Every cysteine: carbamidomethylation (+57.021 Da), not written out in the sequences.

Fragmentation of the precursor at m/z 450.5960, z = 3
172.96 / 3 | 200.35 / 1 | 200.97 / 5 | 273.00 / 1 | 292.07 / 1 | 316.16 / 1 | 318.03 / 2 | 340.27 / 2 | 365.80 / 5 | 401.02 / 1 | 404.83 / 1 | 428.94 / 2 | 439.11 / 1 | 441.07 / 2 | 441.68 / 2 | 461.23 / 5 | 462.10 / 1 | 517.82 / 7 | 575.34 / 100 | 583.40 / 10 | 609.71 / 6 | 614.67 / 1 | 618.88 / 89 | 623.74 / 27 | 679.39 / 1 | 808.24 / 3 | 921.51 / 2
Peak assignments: a2 172.96, b2 200.97, y6++ 340.27, y8++ 461.23, y9++ 517.82, y10++ 575.34, y11-H2O++ 609.71, y11++ 618.88, y6 679.39, y7 808.24, y8 921.51
Best hit: LSDLIEAAKYVK
Confidence: very high
Modifications: none; Formula: C62H104N14O19; Theoretical neutral mass: 1348.7602 Da; Share of listed intensity explained: 79%; Cleavages seen: 6 of 11; Protein: 3-isopropylmalate dehydratase large subunit (leuC, A0A2T5IAZ2); Location: 342-353; Observed mass: 1348.766 Da; Residues whose order the peaks leave open: A7-K12

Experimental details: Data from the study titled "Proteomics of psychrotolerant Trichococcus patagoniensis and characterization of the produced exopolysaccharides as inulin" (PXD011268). The sample material stems from Trichococcus patagoniensis. Conditions of this sample: strain: DSM 18806T; material: cells; treatment: growth at 0 °C; extract: French press lysate, in-gel tryptic digest; fraction: gel slice b. Enzyme: trypsin. Data were collected with CID fragmentation on LTQ Orbitrap. Fragments were measured at unit resolution, so match them within 0.5 m/z.